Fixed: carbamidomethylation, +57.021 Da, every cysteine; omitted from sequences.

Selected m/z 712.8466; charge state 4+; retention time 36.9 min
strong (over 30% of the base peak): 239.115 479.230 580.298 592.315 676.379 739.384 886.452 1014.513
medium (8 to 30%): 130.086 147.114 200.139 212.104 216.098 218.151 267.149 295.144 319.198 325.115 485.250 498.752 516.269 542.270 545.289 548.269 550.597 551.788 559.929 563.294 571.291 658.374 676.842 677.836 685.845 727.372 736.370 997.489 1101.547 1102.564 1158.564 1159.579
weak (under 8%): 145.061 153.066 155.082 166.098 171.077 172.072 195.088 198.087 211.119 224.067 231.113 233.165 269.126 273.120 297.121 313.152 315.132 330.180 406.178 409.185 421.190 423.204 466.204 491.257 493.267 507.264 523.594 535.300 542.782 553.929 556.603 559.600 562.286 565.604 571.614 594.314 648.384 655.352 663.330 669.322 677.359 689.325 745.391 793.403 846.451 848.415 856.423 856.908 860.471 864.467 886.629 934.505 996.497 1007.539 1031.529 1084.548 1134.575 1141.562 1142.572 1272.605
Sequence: no peptide assigned
Neutral mass: 2847.357 Da

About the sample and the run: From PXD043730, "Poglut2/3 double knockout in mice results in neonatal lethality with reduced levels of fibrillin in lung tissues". The sample comes from Mus musculus. Cleaved with trypsin. Which instrument and fragmentation? Q Exactive and HCD.